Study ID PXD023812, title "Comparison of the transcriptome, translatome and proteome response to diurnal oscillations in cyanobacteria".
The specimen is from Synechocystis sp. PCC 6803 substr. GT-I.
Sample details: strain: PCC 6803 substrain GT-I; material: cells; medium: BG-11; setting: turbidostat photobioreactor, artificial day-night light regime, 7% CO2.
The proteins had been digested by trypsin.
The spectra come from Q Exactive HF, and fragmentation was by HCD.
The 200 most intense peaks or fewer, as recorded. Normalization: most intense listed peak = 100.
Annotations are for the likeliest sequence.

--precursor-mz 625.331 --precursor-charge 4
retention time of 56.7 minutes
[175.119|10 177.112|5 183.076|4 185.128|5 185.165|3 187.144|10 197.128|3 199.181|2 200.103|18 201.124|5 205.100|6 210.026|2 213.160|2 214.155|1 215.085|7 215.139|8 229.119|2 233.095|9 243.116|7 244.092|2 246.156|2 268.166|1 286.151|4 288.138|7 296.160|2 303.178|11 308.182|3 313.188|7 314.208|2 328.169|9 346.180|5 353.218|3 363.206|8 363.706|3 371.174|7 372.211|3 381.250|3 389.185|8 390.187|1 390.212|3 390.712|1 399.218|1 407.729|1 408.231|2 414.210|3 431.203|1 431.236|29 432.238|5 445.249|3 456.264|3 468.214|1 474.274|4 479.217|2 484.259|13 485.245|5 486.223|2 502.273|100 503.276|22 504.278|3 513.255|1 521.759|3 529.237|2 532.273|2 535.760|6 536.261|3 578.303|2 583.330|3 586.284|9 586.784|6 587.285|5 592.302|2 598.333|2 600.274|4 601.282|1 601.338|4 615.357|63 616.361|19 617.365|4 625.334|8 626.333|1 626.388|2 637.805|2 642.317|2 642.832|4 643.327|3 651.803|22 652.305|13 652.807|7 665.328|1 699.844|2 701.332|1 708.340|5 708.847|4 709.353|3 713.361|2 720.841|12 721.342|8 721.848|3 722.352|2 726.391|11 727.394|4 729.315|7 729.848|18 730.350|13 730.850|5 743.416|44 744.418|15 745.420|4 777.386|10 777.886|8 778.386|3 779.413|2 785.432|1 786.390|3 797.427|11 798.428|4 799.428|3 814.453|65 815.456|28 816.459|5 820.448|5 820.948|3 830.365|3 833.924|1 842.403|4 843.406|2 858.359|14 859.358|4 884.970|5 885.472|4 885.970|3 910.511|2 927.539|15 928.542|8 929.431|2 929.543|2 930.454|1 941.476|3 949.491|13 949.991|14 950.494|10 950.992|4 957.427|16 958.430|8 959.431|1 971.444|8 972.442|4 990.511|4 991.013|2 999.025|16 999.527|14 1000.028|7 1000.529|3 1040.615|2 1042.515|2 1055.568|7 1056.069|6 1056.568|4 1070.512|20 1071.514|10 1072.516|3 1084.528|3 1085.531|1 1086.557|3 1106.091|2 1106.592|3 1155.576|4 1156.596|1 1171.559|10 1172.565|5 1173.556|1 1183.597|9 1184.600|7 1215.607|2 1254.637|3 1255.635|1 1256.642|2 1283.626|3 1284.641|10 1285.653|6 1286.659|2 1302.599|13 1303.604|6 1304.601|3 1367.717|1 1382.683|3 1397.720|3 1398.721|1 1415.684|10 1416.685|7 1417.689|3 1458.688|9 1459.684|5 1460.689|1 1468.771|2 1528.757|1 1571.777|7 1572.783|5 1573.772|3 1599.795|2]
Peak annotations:
175.119: y1
303.178: y2
431.236: y3
615.357: y5
308.182: y5²⁺
743.416: y6
372.211: y6²⁺
814.453: y7
407.729: y7²⁺
927.539: y8
1040.615: y9
820.448: y14²⁺
884.970: y15²⁺
949.491: y16²⁺
1055.568: y18²⁺
1106.091: y19²⁺
288.138: b3
389.185: b4
502.273: b5
601.338: b6
930.454: b9
1086.557: b10
1215.607: b11
665.328: b12²⁺
1458.688: b13
729.848: b13²⁺
1571.777: b14
786.390: b14²⁺
999.025: b18²⁺
286.151: y2-NH3
414.210: y3-NH3
485.245: y4-NH3
598.333: y5-NH3
726.391: y6-NH3
797.427: y7-NH3
399.218: y7-NH3²⁺
910.511: y8-NH3
371.174: b4-H2O
484.259: b5-H2O
583.330: b6-H2O
720.841: b13-H2O²⁺
777.386: b14-H2O²⁺
833.924: b15-H2O²⁺
990.511: b18-NH3²⁺
474.274: a5
625.334: precursor⁴⁺
185.128: int. IA
185.165: int. LV-CO
187.144: int. TL-CO
197.128: int. TL-H2O
200.103: int. AQ
201.124: int. VE-CO
205.100: int. MT-CO
213.160: int. LV
215.085: int. MT-H2O
215.139: int. TL
229.119: int. VE
233.095: int. MT
244.092: int. EN
313.188: int. IAQ
314.208: int. TLV
328.169: int. MTL-H2O
346.180: int. MTL
445.249: int. VMTL
486.223: int. ENEL
529.237: int. RENE
390.187: b4+i
432.238: y3+i
503.276: b5+i
504.278: b5+2i
616.361: y5+i
617.365: y5+2i
721.342: b13-H2O²⁺+i
721.848: b13-H2O²⁺+2i
722.352: b13-H2O²⁺+3i
727.394: y6-NH3+i
730.350: b13²⁺+i
730.850: b13²⁺+2i
744.418: y6+i
745.420: y6+2i
777.886: b14-H2O²⁺+i
778.386: b14-H2O²⁺+2i
798.428: y7-NH3+i
799.428: y7-NH3+2i
815.456: y7+i
816.459: y7+2i
820.948: y14²⁺+i
885.472: y15²⁺+i
885.970: y15²⁺+2i
928.542: y8+i
929.543: y8+2i
949.991: y16²⁺+i
950.494: y16²⁺+2i
950.992: y16²⁺+3i
991.013: b18-NH3²⁺+i
999.527: b18²⁺+i
1000.028: b18²⁺+2i
1000.529: b18²⁺+3i
1056.069: y18²⁺+i
1056.568: y18²⁺+2i
1106.592: y19²⁺+i
1459.684: b13+i
1460.689: b13+2i
1572.783: b14+i
Candidate: GVMTLVEEARENELIAQLAQQR
Reliability: high, 99%
Alternatives: none
Mods: none | Chemical formula: C105H180N32O36S | Calculated monoisotopic mass: 2497.2959 Da | Explained intensity: 69% | Cleavages seen: 19 of 21 | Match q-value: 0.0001 | From protein: Uncharacterized sugar kinase slr0537 (slr0537, Q55480) | Organism: Synechocystis sp. | Order taken from the database: G1-M3